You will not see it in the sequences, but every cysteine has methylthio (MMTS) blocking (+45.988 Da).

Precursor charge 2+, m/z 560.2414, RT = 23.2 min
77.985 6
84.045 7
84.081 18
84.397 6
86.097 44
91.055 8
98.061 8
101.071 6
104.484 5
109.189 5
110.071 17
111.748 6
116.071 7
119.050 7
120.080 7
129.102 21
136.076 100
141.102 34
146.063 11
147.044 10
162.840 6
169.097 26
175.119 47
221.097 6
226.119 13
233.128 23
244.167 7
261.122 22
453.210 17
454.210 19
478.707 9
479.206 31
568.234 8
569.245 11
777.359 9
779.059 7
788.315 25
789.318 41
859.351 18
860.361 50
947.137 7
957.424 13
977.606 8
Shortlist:
#1 YPAGYDYDR (0.99)
Chemical formula: C51H66N12O17
Error: +1.2 ppm
Cleavages seen: 6 of 8
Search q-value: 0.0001
Protein's organism: Diaphorina citri
Observed mass: 1118.468 Da
Peak identities:
77.985 6 ?
84.045 7 ?
84.081 18 ?
84.397 6 ?
86.097 44 ?
91.055 8 ?
98.061 8 ?
101.071 6 ?
104.484 5 ?
109.189 5 ?
110.071 17 ?
111.748 6 ?
116.071 7 ?
119.050 7 ?
120.080 7 ?
129.102 21 ?
136.076 100 imm. Y
141.102 34 ?
146.063 11 ?
147.044 10 ?
162.840 6 ?
169.097 26 ?
175.119 47 y1
221.097 6 ?
226.119 13 int PAG
233.128 23 a2
244.167 7 ?
261.122 22 b2
453.210 17 y3
454.210 19 ?
478.707 9 y8++
479.206 31 ?
568.234 8 y4
569.245 11 ?
777.359 9 ?
779.059 7 ?
788.315 25 y6
789.318 41 ?
859.351 18 y7
860.361 50 ?
947.137 7 ?
957.424 13 ?
977.606 8 ?

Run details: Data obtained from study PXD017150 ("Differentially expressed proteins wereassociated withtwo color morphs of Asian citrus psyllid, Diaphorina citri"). This one is from Diaphorina citri. Whole psyllids cryoground, TCA/acetone precipitation, urea/TEAB resuspension, DTT reduction, MMTS alkylation, trypsin digestion, MCX SPE cleanup; LC-MS/MS on a Q Exactive. Proteolysis: trypsin. Spectrometer: Q Exactive.